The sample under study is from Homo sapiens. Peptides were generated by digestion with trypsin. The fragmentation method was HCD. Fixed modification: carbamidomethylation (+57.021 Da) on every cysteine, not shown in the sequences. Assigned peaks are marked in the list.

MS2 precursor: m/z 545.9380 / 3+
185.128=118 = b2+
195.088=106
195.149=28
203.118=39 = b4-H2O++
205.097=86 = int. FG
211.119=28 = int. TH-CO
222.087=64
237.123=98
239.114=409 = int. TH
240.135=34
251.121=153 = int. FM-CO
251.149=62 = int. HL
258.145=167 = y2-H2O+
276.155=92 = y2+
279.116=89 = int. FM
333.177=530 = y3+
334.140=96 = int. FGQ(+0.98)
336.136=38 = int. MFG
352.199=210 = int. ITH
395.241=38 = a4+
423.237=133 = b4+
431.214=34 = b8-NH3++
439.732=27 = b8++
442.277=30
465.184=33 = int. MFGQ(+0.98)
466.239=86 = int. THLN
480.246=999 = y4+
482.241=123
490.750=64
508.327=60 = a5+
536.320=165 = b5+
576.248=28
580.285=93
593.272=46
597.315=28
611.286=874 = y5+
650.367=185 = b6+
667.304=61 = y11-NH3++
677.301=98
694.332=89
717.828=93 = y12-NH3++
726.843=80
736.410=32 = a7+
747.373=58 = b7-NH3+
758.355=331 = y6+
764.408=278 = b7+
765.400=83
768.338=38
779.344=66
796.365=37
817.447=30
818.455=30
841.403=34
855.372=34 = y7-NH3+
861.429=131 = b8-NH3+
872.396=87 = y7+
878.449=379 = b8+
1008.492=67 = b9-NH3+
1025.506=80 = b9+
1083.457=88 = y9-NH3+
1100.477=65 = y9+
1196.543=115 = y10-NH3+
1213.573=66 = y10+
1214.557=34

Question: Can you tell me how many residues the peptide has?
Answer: The peptide is 14 residues long.

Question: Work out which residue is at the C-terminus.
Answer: That is lysine (K).

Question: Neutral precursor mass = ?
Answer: 1634.792 Da, obtained as 3 × (m/z − 1.00728).

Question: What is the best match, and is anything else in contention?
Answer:
#1 AITHLNNNFMFGQ(+0.98)K (confidence 0.99)

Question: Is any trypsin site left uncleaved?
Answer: No, none.